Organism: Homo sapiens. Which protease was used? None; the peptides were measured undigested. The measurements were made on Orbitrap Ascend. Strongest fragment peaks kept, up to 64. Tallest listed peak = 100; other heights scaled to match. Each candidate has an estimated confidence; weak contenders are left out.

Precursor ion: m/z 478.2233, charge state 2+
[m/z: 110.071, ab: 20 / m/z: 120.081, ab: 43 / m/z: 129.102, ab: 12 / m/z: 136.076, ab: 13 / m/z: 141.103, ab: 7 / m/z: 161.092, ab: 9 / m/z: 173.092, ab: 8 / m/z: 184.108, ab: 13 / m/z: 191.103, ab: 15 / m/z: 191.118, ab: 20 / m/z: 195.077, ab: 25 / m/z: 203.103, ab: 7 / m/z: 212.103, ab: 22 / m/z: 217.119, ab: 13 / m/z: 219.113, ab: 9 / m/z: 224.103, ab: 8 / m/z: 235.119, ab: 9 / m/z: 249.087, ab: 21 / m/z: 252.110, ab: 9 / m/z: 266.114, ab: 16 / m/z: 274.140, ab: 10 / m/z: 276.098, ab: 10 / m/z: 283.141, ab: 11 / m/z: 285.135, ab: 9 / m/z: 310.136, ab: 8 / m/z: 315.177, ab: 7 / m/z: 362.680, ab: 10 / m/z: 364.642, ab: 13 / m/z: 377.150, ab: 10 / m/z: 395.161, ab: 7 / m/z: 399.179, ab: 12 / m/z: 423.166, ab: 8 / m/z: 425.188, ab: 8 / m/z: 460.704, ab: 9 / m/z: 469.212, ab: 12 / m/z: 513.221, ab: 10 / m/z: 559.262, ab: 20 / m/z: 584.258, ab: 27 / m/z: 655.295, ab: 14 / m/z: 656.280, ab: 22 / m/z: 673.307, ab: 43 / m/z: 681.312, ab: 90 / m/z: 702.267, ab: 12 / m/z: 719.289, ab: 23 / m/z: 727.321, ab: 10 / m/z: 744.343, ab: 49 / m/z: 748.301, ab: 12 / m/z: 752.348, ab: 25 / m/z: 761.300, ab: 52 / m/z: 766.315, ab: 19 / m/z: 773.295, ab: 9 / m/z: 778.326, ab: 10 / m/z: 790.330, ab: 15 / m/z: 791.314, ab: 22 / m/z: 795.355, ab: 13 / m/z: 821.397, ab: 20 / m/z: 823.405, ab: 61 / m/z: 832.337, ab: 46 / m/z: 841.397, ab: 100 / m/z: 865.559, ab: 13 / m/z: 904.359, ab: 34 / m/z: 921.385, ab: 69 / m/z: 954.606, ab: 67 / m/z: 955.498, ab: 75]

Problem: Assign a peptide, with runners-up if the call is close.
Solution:
* NPANFHNAA - 99%

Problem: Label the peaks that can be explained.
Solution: 161.092: y2 +AA; 559.262: y5 +FHN; 673.307: y6 +N; 744.343: y7 +A; 841.397: y8 +P; 212.103: b2 +NP; 283.141: b3 +A; 681.312: b6 +NFH; 795.355: b7 +N; 656.280: y6-NH3; 727.321: y7-NH3; 195.077: b2-NH3; 266.114: b3-NH3; 778.326: b7-NH3; 425.188: b8-NH3^2+; 184.108: a2; 399.179: int(NFH); 513.221: int(NFHN); 110.071: immonium H; 120.081: immonium F

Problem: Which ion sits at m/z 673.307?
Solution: The m/z 673.307 peak is y6, meaning the last 6 residues (NFHNAA), charge 1+.